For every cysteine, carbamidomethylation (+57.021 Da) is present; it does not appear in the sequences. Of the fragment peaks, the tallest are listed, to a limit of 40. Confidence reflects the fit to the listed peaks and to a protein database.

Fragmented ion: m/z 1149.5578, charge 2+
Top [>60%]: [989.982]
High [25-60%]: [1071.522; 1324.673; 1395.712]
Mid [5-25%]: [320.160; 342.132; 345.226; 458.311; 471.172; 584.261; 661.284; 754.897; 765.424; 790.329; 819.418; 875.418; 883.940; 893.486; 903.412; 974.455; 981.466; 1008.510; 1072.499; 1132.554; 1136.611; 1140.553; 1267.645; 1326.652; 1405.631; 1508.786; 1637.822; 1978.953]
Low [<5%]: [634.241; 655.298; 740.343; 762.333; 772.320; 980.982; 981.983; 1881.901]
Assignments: 345.226 [y3 +GLR], 458.311 [y4 +L], 765.424 [y7 +GSY], 893.486 [y8 +Q], 1008.510 [y9 +D], 1136.611 [y10 +K], 1267.645 [y11 +M], 1324.673 [y12 +G], 1395.712 [y13 +A], 1508.786 [y14 +I], 754.897 [y14(2+)], 1637.822 [y15 +E], 819.418 [y15(2+)], 883.940 [y16(2+) +E], 1881.901 [y17 +D], 1978.953 [y18 +P], 989.982 [y18(2+)], 1071.522 [y19(2+) +Y], 320.160 [b3 +GVY], 661.284 [b6 +PDE], 790.329 [b7 +E], 903.412 [b8 +I], 974.455 [b9 +A], 1405.631 [b13], 875.418 [y16-NH3(2+)], 980.982 [y18-H2O(2+)], 981.466 [y18-NH3(2+)], 772.320 [b7-H2O], 762.333 [a7], 1140.553 [p-H2O(2+)], 342.132 [int PDE], 471.172 [int PDEE], 584.261 [int PDEEI], 655.298 [int PDEEIA]
ID: GVYPDEEIAGMKDQGSYLGLR
How sure: 0.99
Alternatives: nothing close
Calculated mass: 2297.0998 Da
Precursor mass error: +0.5 ppm
Intensity explained: 91%
Bonds covered: 15 of 20
Species: Myxococcus xanthus
Neutral mass: 2297.101 Da

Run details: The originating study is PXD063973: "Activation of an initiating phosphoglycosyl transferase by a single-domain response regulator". In terms of species, the sample is from Myxococcus xanthus DK 1622. Sample conditions: strain: DK1622 background; material: cells. Digestion was done with trypsin. Acquired on Orbitrap Exploris 480 with HCD.